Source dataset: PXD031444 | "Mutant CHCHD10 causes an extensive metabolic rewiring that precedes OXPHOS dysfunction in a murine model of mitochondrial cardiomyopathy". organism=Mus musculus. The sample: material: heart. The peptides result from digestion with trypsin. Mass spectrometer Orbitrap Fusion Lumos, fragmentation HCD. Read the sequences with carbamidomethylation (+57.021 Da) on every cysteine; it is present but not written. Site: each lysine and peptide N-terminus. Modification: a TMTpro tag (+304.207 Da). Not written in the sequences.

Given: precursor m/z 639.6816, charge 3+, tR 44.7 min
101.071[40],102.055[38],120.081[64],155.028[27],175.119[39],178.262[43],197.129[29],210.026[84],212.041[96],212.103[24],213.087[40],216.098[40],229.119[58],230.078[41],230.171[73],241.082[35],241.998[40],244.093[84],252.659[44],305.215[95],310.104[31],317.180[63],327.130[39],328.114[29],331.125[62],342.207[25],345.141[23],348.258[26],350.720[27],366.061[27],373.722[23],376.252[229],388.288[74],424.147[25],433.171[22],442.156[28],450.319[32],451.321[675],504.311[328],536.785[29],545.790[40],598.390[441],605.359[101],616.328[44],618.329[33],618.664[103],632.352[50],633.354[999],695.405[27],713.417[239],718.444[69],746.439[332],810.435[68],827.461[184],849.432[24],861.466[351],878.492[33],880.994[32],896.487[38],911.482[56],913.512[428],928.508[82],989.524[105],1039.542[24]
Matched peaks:
451.321: y1
598.390: y2
713.417: y3
827.461: y4
928.508: y5
376.252: b1
504.311: b2
633.354: b3
746.439: b4
861.466: b5
989.524: b6
695.405: y3-H2O
810.435: y4-NH3
911.482: y5-NH3
1039.542: y6-NH3
616.328: b3-NH3
348.258: a1
605.359: a3
718.444: a4
216.098: internal TN
229.119: internal ID
230.078: internal ND
244.093: internal DQ
327.130: internal DQT-H2O
331.125: internal TND
345.141: internal DQT
101.071: Q immonium
102.055: E immonium
120.081: F immonium
305.215: tag ion
Proposed peptides:
* AQEIDQTNDFK (confidence 99%)
Molecular formula: C71[13C]14H135N17[15N]4O28
Monoisotopic mass: 1916.0137 Da
Mass error: +4.9 ppm
Explained intensity: 73%
Backbone bonds with an ion: 10 of 10
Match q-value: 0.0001
Taxon: Mus musculus
Residues whose order the peaks leave open: none